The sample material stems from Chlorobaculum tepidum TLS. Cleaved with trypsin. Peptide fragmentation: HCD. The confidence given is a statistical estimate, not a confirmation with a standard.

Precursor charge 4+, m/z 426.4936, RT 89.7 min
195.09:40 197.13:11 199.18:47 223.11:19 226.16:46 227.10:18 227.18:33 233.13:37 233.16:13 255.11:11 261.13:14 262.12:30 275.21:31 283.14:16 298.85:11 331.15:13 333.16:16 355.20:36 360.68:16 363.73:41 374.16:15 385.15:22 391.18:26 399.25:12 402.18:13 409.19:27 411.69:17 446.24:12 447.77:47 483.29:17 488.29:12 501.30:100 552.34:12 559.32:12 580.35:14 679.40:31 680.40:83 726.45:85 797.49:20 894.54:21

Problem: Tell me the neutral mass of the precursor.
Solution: 1701.945 Da, which is the difference m/z − 1.00728 multiplied by 4.

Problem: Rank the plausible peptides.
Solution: {"IIFNASYPAPKPEKK": "99%"}

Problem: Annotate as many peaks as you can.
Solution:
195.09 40 ?
197.13 11 ?
199.18 47 a2+
223.11 19 ?
226.16 46 int PK
227.10 18 int PE
227.18 33 b2+
233.13 37 ?
233.16 13 ?
255.11 11 ?
261.13 14 ?
262.12 30 int FN
275.21 31 y2+
283.14 16 ?
298.85 11 y8+++
331.15 13 ?
333.16 16 int FNA
355.20 36 int KPE
360.68 16 ?
363.73 41 y6++
374.16 15 ?
385.15 22 ?
391.18 26 ?
399.25 12 y7++
402.18 13 ?
409.19 27 ?
411.69 17 ?
446.24 12 int IFNA
447.77 47 y8++
483.29 17 y4-H2O+
488.29 12 b4+
501.30 100 y4+
552.34 12 ?
559.32 12 b5+
580.35 14 int PKPEK
679.40 31 ?
680.40 83 ?
726.45 85 y6+
797.49 20 y7+
894.54 21 y8+

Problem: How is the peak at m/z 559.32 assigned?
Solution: The ion b5+ gives the peak at m/z 559.32; it corresponds to the first 5 residues (IIFNA), charge 1+.